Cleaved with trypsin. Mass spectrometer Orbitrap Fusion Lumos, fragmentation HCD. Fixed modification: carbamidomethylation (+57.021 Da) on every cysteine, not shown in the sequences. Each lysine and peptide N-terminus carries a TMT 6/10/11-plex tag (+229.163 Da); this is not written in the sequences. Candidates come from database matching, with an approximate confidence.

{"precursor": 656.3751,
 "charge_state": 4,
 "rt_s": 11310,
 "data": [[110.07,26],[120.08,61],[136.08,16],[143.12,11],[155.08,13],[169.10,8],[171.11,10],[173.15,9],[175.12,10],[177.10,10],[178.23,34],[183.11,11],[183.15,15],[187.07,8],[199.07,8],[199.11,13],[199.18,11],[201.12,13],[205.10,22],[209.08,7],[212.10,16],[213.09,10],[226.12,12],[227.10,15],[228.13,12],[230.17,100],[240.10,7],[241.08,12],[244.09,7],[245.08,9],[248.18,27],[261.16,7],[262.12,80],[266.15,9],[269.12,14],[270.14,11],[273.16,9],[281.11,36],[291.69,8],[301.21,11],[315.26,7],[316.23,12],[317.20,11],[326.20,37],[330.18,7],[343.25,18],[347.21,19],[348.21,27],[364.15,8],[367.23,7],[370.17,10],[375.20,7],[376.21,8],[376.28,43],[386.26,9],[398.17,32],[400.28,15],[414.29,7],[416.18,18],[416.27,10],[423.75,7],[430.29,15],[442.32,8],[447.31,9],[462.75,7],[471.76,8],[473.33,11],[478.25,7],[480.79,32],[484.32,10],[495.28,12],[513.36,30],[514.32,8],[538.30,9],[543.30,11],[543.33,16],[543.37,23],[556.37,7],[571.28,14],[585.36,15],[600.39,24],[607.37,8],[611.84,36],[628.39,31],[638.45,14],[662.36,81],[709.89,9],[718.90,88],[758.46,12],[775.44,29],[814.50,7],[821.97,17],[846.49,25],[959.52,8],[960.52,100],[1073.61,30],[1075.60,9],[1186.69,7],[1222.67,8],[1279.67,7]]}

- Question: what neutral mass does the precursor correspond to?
  2621.471 Da. Working: subtract the proton mass 1.00728 from the m/z, then multiply by 4.

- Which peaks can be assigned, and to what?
  b8 = 960.52, cleaved tag = 230.17, y10++ = 718.90, y9++ = 662.36, F immonium = 120.08, y1 = 376.28, y8++ = 611.84, y6++ = 480.79, b9 = 1073.61, b3 = 513.36, y11++ = 775.44, b4 = 600.39, b2 = 400.28, b6 = 758.46, y3++ = 316.23, y5++ = 416.27, y7++ = 538.30, y7 = 1075.60, y10-H2O++ = 709.89, int TFD = 364.15, y8 = 1222.67, b10 = 1186.69, y5-NH3 = 814.50

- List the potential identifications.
  GILSGTSDLLLTFDEAEVRK
Probability correct: 99%

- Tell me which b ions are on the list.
  b2, b3, b4, b6, b8, b9 and b10.

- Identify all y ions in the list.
  y1, y3, y5, y6, y7, y8, y9, y10 and y11.

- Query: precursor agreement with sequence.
  The deviation from the calculated m/z of 656.3743 is +1.2 ppm.